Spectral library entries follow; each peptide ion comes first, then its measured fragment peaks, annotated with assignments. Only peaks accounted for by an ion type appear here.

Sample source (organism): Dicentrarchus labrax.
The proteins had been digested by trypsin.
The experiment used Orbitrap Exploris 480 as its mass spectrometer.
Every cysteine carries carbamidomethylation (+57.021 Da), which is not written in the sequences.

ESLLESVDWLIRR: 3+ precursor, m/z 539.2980
mz 159.1134 RelativeIntensity 6 label int(SV-CO)
mz 173.1285 RelativeIntensity 4 label int(SL-CO)
mz 175.1190 RelativeIntensity 15 label y1
mz 187.1075 RelativeIntensity 2 label int(SV)
mz 189.0866 RelativeIntensity 8 label a2
mz 199.0711 RelativeIntensity 12 label b2-H2O
mz 199.1804 RelativeIntensity 9 label int(LL-CO)
mz 201.1240 RelativeIntensity 3 label int(SL)
mz 215.1393 RelativeIntensity 7 label int(LE-CO)
mz 217.0816 RelativeIntensity 10 label b2
mz 227.1750 RelativeIntensity 3 label int(LL)
mz 243.1330 RelativeIntensity 7 label int(LE)
mz 312.1538 RelativeIntensity 11 label b3-H2O
mz 330.1674 RelativeIntensity 4 label b3
mz 372.2375 RelativeIntensity 50 label y5 2+
mz 425.2427 RelativeIntensity 3 label b4-H2O
mz 429.7522 RelativeIntensity 5 label y6 2+
mz 479.2830 RelativeIntensity 6 label y7 2+
mz 522.8011 RelativeIntensity 74 label y8 2+
mz 578.3161 RelativeIntensity 25 label y9-H2O 2+
mz 587.3226 RelativeIntensity 100 label y9 2+
mz 635.3588 RelativeIntensity 2 label y10-NH3 2+
mz 643.8649 RelativeIntensity 69 label y10 2+
mz 691.4003 RelativeIntensity 3 label y11-H2O 2+
mz 700.4056 RelativeIntensity 20 label y11 2+
mz 726.4442 RelativeIntensity 5 label y5-NH3
mz 743.4698 RelativeIntensity 4 label y5
mz 743.9252 RelativeIntensity 10 label y12 2+
mz 841.4678 RelativeIntensity 7 label y6-NH3
mz 1027.5625 RelativeIntensity 3 label y8-NH3
Conf.: high

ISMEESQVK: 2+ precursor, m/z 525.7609
mz 129.1022 RelativeIntensity 25 label y1-H2O
mz 130.0862 RelativeIntensity 7 label y1-NH3
mz 147.1129 RelativeIntensity 13 label y1
mz 173.1285 RelativeIntensity 45 label a2
mz 183.1137 RelativeIntensity 5 label b2-H2O
mz 191.0849 RelativeIntensity 11 label int(SM-CO)
mz 201.1233 RelativeIntensity 34 label b2
mz 216.0971 RelativeIntensity 4 label int(SQ)
mz 219.0794 RelativeIntensity 6 label int(SM)
mz 233.0956 RelativeIntensity 4 label int(ME-CO)
mz 246.1811 RelativeIntensity 9 label y2
mz 261.0903 RelativeIntensity 8 label int(ME)
mz 314.1532 RelativeIntensity 5 label b3-H2O
mz 345.1396 RelativeIntensity 4 label int(ESQ)
mz 357.2132 RelativeIntensity 4 label y3-NH3
mz 374.2413 RelativeIntensity 4 label y3
mz 390.1298 RelativeIntensity 4 label int(MEE)
mz 425.7034 RelativeIntensity 5 label y7 2+
mz 461.2722 RelativeIntensity 20 label y4
mz 477.1649 RelativeIntensity 5 label int(SMEE)
mz 590.3151 RelativeIntensity 28 label y5
mz 701.3456 RelativeIntensity 8 label y6-H2O
mz 719.3569 RelativeIntensity 50 label y6
mz 850.3977 RelativeIntensity 60 label y7
mz 919.4176 RelativeIntensity 9 label y8-H2O
mz 937.4290 RelativeIntensity 100 label y8
Conf.: high

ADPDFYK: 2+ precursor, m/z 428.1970
mz 120.0807 RelativeIntensity 61 label imm F
mz 129.1021 RelativeIntensity 100 label y1-H2O
mz 130.0862 RelativeIntensity 20 label y1-NH3
mz 136.0756 RelativeIntensity 55 label imm Y
mz 147.1128 RelativeIntensity 37 label y1
mz 159.0764 RelativeIntensity 83 label a2
mz 187.0712 RelativeIntensity 54 label b2
mz 310.1763 RelativeIntensity 26 label y2
mz 335.1656 RelativeIntensity 93 label y5 2+
mz 360.1550 RelativeIntensity 44 label int(PDF)
mz 457.2427 RelativeIntensity 34 label y3
mz 572.2723 RelativeIntensity 41 label y4
mz 669.3257 RelativeIntensity 94 label y5
Conf.: high

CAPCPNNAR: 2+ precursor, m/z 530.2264
mz 133.0432 RelativeIntensity 11 label a1
mz 169.0979 RelativeIntensity 2 label int(AP)
mz 175.1192 RelativeIntensity 5 label y1
mz 204.0804 RelativeIntensity 68 label a2
mz 214.0648 RelativeIntensity 1 label b2-H2O
mz 230.0961 RelativeIntensity 23 label int(PC-CO)
mz 232.0751 RelativeIntensity 18 label b2
mz 258.0910 RelativeIntensity 32 label int(PC)
mz 286.1517 RelativeIntensity 3 label y5 2+
mz 329.1282 RelativeIntensity 30 label b3
mz 366.1670 RelativeIntensity 7 label y6 2+
mz 414.6929 RelativeIntensity 28 label y7 2+
mz 450.2128 RelativeIntensity 2 label y8 2+
mz 474.2430 RelativeIntensity 2 label y4
mz 554.2693 RelativeIntensity 5 label y5-NH3
mz 571.2955 RelativeIntensity 72 label y5
mz 714.2994 RelativeIntensity 2 label y6-NH3
mz 731.3270 RelativeIntensity 17 label y6
mz 811.3563 RelativeIntensity 4 label y7-NH3
mz 828.3793 RelativeIntensity 100 label y7
mz 899.4215 RelativeIntensity 2 label y8
Conf.: high